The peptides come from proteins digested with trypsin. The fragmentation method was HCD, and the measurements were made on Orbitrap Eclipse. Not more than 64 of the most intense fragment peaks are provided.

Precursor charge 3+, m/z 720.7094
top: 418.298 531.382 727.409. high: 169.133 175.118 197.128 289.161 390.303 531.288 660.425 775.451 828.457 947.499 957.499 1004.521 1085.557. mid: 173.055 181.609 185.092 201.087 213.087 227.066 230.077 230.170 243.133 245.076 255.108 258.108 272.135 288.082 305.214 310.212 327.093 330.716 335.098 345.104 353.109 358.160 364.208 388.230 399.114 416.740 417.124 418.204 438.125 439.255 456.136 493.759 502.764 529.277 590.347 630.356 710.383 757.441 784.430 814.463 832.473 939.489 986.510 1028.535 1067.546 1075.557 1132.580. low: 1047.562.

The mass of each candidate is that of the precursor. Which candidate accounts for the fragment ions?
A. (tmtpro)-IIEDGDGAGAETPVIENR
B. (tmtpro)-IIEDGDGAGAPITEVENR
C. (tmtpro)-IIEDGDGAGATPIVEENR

Answer: A
Matched b and y ions per candidate: 20 for A, 15 for B and 15 for C.

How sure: 0.99
Labelled peaks:
b1	418.298
b2	531.382
y6	727.409
b3	660.425
y2	289.161
y7	828.457
y8	957.499
y10	1085.557
b7	1004.521
y4	531.288
b4	775.451
a1	390.303
y1	175.118
int. PV-CO	169.133
b6	947.499
int. PV	197.128
int. DG	173.055
whole tag	305.214
y3	418.204
y5	630.356
y2-NH3	272.135
int. GDG	230.077
y6++	364.208
y8-H2O	939.489
y9	1028.535
b8	1075.557
int. DGD	288.082
int. ED-H2O	227.066
b9	1132.580
y6-NH3	710.383
b7-H2O	986.510
b5	832.473
b4-H2O	757.441
int. IED	358.160
int. ED	245.076
int. IE	243.133
b5-H2O	814.463
int. AE	201.087
int. DGDG	345.104
y10-H2O	1067.546
int. PVI	310.212
int. PVIE	439.255
int. GAE	258.108
int. EDGD	417.124
a8	1047.562